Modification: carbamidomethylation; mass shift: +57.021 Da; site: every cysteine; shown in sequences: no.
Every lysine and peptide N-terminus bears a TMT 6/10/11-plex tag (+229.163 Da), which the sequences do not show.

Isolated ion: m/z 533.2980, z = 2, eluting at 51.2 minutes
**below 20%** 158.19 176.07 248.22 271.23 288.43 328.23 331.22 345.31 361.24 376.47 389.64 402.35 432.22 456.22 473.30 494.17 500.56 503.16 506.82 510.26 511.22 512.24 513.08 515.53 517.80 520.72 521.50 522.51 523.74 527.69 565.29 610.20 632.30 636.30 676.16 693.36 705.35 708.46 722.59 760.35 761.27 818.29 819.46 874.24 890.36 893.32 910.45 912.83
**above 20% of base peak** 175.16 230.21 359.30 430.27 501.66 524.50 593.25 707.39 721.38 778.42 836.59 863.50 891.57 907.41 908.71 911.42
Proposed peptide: EAYQGLR
Match confidence: very high, 99%
Other contenders: none
Theoretical neutral mass: 1064.5817 Da | Precursor error: -0.3 ppm | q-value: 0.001 | From protein: Mannosyl-oligosaccharide glucosidase (PAPYR_18, A0ABQ8UWK2) | Taxon: Paratrimastix pyriformis
Annotation: y1-NH3 158.19; y1 175.16; y2-NH3 271.23; y3-NH3 328.23; a1 331.22; y3 345.31; b1 359.30; a2 402.35; b2 430.27; y4-NH3 456.22; y4 473.30; parent-H2O(2+) 524.50; a3 565.29; b3 593.25; y5 636.30; a4 693.36; y6 707.39; y6 13C 708.46; b4 721.38; b5-H2O 760.35; b5 778.42; a6 863.50; b6 891.57

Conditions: Origin (species): Paratrimastix pyriformis. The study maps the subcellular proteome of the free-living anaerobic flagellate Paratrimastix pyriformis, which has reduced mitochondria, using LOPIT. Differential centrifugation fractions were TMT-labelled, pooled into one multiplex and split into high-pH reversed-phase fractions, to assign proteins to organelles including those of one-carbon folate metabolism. Sample details: material: cells; tmt channels: differential centrifugation subcellular fractions (LOPIT). Proteolysis was carried out with trypsin. MS/MS on Orbitrap Fusion, fragmentation by CID. Expect fragment mass errors of up to 0.5 m/z.